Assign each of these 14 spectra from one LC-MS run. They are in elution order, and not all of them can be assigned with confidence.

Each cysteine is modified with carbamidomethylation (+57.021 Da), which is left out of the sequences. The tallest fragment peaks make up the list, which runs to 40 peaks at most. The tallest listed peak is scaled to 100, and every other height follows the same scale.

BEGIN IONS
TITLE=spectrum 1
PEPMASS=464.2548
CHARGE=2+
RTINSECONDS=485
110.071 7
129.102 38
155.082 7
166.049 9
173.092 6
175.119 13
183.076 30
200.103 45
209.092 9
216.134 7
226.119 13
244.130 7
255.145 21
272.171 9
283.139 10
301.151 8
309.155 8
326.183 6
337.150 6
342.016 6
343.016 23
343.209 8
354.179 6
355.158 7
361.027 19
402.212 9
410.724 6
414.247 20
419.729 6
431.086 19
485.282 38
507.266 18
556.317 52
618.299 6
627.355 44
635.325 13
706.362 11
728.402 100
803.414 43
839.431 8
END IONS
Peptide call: no confident match
Precursor neutral mass: 926.495 Da

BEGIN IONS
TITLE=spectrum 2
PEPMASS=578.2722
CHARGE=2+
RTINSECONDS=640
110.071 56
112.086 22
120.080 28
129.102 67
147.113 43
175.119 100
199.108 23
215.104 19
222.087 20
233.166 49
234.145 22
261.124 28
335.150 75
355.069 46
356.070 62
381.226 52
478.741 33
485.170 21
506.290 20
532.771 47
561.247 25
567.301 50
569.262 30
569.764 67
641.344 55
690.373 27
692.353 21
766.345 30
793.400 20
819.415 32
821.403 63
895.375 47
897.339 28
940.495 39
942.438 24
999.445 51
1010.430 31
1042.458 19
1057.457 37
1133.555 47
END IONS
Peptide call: LFECKEDSK
Est. probability: 0.85
Alternatives: none
Monoisotopic mass: 1154.5278 Da | Intensity explained: 26% | Precursor neutral mass: 1154.530 Da
Identified fragments: 129.102 = y1-18, 569.764 = prec-17^2, 233.166 = a2, 895.375 = y7, 147.113 = y1, 569.262 = prec-18^2, 766.345 = y6, 120.080 = immonium F, 234.145 = y2, 1042.458 = y8

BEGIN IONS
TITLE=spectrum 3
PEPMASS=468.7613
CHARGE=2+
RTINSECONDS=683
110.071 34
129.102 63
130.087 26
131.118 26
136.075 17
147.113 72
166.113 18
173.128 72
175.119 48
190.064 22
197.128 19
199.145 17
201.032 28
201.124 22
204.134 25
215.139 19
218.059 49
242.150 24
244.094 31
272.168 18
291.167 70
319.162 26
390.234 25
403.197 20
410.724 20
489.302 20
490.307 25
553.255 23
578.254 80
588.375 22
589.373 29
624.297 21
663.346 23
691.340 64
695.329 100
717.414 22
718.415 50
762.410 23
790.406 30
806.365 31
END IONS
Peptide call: KLCGFRR
Est. probability: 0.20
Alternatives: RYEEIVK (0.10)
The fragments do not clearly separate these candidates.
Precursor neutral mass: 935.508 Da
Identified fragments, taking the likeliest candidate: 695.329 = y5, 175.119 = y1, 762.410 = b6
Looks chimeric with: GCEVVVSGK/2 at m/z 467.74, with 147.113 = y1, 204.134 = y2, 218.059 = b2, 291.167 = y3, 390.234 = y4, 489.302 = y5, 588.375 = y6, 717.414 = y7

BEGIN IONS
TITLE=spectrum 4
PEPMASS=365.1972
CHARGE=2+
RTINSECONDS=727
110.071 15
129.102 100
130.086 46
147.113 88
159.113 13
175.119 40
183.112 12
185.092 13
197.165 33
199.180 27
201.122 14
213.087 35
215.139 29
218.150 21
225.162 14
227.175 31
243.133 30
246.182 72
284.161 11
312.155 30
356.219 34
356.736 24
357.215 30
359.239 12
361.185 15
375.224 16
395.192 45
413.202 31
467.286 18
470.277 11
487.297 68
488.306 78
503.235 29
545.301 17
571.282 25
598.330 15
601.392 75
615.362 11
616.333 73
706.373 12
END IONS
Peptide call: no peptide assigned
Precursor neutral mass: 728.380 Da

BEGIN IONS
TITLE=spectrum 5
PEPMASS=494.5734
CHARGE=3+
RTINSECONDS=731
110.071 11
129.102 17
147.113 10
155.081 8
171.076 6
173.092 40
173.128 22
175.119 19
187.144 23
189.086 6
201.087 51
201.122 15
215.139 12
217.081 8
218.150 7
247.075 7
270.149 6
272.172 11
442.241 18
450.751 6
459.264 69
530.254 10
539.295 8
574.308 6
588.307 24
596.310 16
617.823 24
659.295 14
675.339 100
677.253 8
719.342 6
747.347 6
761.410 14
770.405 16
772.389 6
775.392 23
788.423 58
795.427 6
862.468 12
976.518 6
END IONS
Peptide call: none found
Precursor neutral mass: 1480.698 Da

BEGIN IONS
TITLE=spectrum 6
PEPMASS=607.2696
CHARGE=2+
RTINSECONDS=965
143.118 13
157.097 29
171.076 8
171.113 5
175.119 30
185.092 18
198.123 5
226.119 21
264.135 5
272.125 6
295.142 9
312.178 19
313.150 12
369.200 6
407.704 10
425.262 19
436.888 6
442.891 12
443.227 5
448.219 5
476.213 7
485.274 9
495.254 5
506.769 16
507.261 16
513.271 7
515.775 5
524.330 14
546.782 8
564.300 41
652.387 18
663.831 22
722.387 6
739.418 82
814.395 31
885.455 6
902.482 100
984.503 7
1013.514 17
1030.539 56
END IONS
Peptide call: no confident match
Precursor neutral mass: 1212.525 Da

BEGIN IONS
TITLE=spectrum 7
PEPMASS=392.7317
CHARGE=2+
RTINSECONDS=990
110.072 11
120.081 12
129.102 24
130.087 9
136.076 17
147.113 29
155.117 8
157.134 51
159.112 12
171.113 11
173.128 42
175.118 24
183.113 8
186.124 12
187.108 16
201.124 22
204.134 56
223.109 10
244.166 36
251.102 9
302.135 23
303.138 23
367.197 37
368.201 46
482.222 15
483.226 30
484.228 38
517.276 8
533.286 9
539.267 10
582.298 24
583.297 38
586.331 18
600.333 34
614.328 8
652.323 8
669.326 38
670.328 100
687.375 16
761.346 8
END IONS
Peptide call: AIELNPK
Est. probability: 0.35
Alternatives: none
Precursor neutral mass: 783.449 Da
Identified fragments: 157.134 = a2, 244.166 = y2, 600.333 = y5, 147.113 = y1, 129.102 = y1-18, 130.087 = y1-17

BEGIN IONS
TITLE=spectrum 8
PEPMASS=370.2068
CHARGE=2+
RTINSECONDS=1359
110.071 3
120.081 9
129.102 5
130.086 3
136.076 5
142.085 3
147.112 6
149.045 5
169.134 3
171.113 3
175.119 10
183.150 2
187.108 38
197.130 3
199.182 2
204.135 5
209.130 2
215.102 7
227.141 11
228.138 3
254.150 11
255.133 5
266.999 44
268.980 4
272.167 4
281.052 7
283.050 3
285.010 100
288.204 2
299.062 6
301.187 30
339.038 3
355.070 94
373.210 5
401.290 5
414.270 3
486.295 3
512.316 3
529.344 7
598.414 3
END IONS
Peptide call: no reliable match
Precursor neutral mass: 738.399 Da

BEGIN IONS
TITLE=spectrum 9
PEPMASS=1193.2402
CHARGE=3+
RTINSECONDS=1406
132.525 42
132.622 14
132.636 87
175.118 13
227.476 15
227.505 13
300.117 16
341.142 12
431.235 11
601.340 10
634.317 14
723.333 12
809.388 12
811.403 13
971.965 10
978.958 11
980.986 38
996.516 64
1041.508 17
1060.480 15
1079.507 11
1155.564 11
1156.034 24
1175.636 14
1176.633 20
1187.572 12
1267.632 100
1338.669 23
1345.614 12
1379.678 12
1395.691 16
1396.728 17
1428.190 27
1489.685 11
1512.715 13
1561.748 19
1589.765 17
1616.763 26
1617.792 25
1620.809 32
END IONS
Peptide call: unidentified
Precursor neutral mass: 3576.699 Da

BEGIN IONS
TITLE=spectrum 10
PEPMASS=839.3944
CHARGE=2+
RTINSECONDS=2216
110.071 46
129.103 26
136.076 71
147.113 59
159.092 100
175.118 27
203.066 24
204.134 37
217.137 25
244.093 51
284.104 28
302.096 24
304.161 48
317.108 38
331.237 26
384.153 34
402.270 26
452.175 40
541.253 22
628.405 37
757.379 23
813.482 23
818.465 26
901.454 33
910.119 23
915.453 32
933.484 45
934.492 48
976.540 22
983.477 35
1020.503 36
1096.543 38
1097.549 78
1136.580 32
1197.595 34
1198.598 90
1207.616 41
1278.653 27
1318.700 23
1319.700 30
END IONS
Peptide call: unknown
Precursor neutral mass: 1676.774 Da
Several fragments fit a peptide of similar m/z: SDGGYTYDTSDLAAIK/2 at m/z 838.89, with 147.113 = y1, 203.066 = b2, 317.108 = b4, 331.237 = y3, 402.270 = y4, 818.465 = y8, 933.484 = y9, 1197.595 = y11

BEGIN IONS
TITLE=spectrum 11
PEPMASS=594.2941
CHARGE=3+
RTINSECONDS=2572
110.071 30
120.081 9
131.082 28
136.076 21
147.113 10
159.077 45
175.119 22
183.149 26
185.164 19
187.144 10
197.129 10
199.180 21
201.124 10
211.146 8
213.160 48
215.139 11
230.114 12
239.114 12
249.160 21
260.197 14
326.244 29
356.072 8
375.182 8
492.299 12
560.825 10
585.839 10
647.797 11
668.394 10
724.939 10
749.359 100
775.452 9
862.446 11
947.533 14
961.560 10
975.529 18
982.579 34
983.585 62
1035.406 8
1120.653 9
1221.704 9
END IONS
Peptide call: HTPADVQLIGTDSQGNK
Est. probability: 0.25
Alternatives: MASGADSKGDDLSTAILK at M+1 (0.15)
The fragments do not clearly separate these candidates.
Precursor neutral mass: 1779.860 Da
Identified fragments, taking the likeliest candidate: 749.359 = b7, 110.071 = immonium H, 131.082 = y2^2, 975.529 = b9, 947.533 = a9, 239.114 = b2, 862.446 = b8, 147.113 = y1, 375.182 = b7^2

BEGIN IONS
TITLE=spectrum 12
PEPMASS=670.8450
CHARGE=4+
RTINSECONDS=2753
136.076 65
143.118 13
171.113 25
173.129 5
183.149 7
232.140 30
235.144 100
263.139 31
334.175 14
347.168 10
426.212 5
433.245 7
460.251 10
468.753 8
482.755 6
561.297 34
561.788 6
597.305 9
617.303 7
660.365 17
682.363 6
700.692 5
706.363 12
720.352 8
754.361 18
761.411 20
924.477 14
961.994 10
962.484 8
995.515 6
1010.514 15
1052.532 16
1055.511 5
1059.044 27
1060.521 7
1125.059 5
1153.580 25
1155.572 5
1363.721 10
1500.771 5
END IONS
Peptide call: YVAVMPPHIGDHPLTGAYTVTLDGR
Est. probability: 0.99
Alternatives: none
Monoisotopic mass: 2679.3479 Da | Intensity explained: 84% | Precursor neutral mass: 2679.351 Da
Identified fragments: 235.144 = a2, 136.076 = immonium Y, 561.297 = y5, 263.139 = b2, 232.140 = y2, 1059.044 = y20^2, 171.113 = internal VA, 1153.580 = y11, 761.411 = y7, 660.365 = y6, 1052.532 = y10, 1010.514 = y19^2, 334.175 = b3, 924.477 = y8, 143.118 = internal VA-28, 706.363 = y20^3, 961.994 = y18^2, 460.251 = y4, 347.168 = y3, 1363.721 = y13, 617.303 = internal PPHIGD, 1060.521 = b20^2, 433.245 = b4, 995.515 = y9, 682.363 = y13^2, 1500.771 = y14

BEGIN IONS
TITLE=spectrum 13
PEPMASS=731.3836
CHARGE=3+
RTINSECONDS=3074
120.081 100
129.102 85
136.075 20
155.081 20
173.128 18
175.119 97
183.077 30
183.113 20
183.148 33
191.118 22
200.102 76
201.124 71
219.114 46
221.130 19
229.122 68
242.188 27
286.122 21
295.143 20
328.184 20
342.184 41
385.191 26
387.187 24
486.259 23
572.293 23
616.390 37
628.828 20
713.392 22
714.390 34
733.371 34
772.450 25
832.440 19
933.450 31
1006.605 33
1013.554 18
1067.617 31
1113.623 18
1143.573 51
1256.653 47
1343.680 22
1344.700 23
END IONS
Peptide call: none found
Precursor neutral mass: 2191.129 Da

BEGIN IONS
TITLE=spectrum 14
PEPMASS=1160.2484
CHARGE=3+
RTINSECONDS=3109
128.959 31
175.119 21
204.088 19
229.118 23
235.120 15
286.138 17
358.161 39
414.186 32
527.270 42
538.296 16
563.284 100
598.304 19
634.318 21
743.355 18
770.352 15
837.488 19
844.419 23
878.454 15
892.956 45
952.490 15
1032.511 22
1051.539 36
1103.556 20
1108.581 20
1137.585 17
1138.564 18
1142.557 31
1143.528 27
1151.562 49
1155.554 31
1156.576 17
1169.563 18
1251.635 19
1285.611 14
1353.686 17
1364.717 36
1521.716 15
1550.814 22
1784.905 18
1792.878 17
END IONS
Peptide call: LDELSSQGFGTELPLVGQQVEQHNVFHNEVK
Est. probability: 0.60
Alternatives: none
Precursor neutral mass: 3477.723 Da
Identified fragments: 358.161 = b3, 1051.539 = y18^2, 229.118 = b2, 1251.635 = y10, 1353.686 = b25^2, 1792.878 = y15

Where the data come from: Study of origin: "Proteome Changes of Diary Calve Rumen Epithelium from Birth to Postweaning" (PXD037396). Sample source (organism): Bos taurus. Sample details: strain: Holstein; material: rumen epithelium. The peptides result from digestion with trypsin. The peptide ions were fragmented by HCD; the mass spectrometer was Q Exactive HF.